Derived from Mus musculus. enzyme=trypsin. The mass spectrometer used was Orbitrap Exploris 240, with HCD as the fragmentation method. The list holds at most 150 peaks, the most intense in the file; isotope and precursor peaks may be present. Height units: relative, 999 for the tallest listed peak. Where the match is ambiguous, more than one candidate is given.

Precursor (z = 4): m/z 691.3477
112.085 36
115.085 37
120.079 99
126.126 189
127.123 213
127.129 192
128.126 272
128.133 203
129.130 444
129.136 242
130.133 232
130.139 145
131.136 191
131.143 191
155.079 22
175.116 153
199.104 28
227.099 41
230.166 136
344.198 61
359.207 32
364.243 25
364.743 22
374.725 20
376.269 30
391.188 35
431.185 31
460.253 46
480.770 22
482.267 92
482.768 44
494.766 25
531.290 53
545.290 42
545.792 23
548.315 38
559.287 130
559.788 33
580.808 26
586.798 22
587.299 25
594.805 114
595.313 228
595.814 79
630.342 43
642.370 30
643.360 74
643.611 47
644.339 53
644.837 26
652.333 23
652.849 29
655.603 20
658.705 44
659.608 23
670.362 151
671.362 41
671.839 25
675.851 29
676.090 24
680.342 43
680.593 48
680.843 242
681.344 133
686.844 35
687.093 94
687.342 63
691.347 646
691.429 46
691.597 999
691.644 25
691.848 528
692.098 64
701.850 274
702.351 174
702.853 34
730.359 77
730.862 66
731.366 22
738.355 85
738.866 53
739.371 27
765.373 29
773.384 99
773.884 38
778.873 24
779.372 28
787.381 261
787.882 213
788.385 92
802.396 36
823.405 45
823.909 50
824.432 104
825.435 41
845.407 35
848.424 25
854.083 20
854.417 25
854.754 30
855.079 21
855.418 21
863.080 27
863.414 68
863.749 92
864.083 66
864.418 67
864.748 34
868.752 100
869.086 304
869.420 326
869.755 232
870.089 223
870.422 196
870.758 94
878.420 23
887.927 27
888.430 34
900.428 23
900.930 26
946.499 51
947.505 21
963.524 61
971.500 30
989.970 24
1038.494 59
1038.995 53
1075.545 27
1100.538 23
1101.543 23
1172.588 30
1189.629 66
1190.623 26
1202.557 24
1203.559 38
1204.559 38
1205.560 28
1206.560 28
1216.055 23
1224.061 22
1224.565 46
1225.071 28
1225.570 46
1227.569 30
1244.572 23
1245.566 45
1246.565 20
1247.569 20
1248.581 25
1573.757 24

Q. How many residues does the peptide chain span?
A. Number of residues: 21.

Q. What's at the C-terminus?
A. That is arginine (R).

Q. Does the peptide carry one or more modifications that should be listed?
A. Affirmative: a TMT 6/10/11-plex tag on the N-terminus and a TMT 6/10/11-plex tag on K18.

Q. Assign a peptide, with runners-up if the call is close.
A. [+229.1629]-ETARPGFEAVDGNPETNK[+229.1629]SER (prob. 99%)

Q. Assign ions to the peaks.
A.
imm(R-NH3) 112.085
imm(F) 120.079
reporter 126.126
reporter 127.123
reporter 127.129
reporter 128.126
reporter 128.133
reporter 129.130
reporter 129.136
reporter 130.133
reporter 130.139
reporter 131.136
reporter 131.143
internal PG 155.079
y1 175.116
internal PE-CO 199.104
internal PE 227.099
intact tag 230.166
b4++ 344.198
b1 359.207
y4++ 374.725
y3 391.188
internal PGFE 431.185
b2 460.253
y6++ 482.267
y6++ M+1 482.768
b7++ 494.766
b3 531.290
b8++ 559.287
b8++ M+1 559.788
y8-NH3++ 586.798
y8-NH3++ M+1 587.299
b9++ 594.805
y8++ 595.313
y8++ M+1 595.814
b10++ 644.339
b10++ M+1 644.837
y9++ 652.333
b4-NH3 670.362
b4-NH3 M+1 671.362
y10-H2O++ 671.839
y10++ 680.843
y10++ M+1 681.344
prec-H2O++++ 686.844
prec-NH3++++ 687.093
prec-NH3++++ M+1 687.342
prec++++ 691.347
prec++++ M+1 691.597
prec++++ M+2 691.848
prec++++ M+3 692.098
b11++ 701.850
b11++ M+1 702.351
b11++ M+2 702.853
b12++ 730.359
b12++ M+1 730.862
b12++ M+2 731.366
y11++ 738.355
b13-NH3++ 778.873
y12-NH3++ 779.372
b13++ 787.381
b13++ M+1 787.882
b13++ M+2 788.385
y13++ 823.405
y13++ M+1 823.909
b6-NH3 824.432
b6-NH3 M+1 825.435
y14++ 887.927
y14++ M+1 888.430
b15++ 900.428
b15++ M+1 900.930
y6-NH3 946.499
y6-NH3 M+1 947.505
y6 963.524
b7-NH3 971.500
y16++ 989.970
y17++ 1038.494
y17++ M+1 1038.995
y7-NH3 1075.545
b8-NH3 1100.538
b8-NH3 M+1 1101.543
y8-NH3 1172.588
y8 1189.629
y8 M+1 1190.623
b13 1573.757

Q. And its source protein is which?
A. Golgi-specific brefeldin A-resistance guanine nucleotide exchange factor 1 (Gbf1, Q6DFZ1), residues 607 to 627.

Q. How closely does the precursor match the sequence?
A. The theoretical value, m/z 691.3582, yields a relative error of -15.2 ppm.

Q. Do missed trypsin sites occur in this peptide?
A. 1 in total, after K18.